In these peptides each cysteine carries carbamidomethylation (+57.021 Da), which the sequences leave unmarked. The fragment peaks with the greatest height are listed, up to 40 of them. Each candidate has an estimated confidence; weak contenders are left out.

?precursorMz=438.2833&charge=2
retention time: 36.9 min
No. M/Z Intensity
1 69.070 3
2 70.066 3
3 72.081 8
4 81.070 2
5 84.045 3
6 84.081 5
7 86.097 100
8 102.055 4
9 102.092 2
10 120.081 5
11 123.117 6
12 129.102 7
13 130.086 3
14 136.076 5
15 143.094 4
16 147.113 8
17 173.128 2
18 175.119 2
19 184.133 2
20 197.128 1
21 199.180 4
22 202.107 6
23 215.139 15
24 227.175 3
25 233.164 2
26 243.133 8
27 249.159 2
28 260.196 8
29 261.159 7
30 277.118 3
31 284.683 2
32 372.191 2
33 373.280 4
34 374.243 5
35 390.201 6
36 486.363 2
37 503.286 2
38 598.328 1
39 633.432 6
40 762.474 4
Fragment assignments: 147.113 y1 +K | 260.196 y2 +L | 373.280 y3 +L | 486.363 y4 +L | 633.432 y5 +F | 762.474 y6 +E | 243.133 b2 +IE | 390.201 b3 +F | 503.286 b4 +L | 129.102 y1-H2O | 130.086 y1-NH3 | 372.191 b3-H2O | 215.139 a2 | 199.180 internal LL-CO | 227.175 internal LL | 233.164 internal FL-CO | 261.159 internal FL | 277.118 internal EF | 374.243 internal FLL | 84.045 Imm-E-H2O | 84.081 Imm-K-NH3 | 86.097 Imm-L/I | 102.055 Imm-E | 120.081 Imm-F
Sequence: IEFLLLK
ID confidence: confident
Not ruled out: nothing close
Modifications: none
Mass error: -0.8 ppm
Protein match: S-adenosylmethionine:tRNA ribosyltransferase-isomerase (queA, A0A1H3DVN8)
Neutral mass: 874.552 Da
Order not shown by the fragments: none

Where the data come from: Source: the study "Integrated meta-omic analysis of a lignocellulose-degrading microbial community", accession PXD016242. Recorded for this sample: organism: SEM1b microbial consortium (Ruminiclostridium thermocellum, Coprothermobacter proteolyticus, Methanothermobacter thermautotrophicus and others); material: cells from culture; medium: spruce cellulose medium; time: 13 h. The proteins underwent trypsin digestion. How were the spectra acquired? On Q Exactive, using HCD.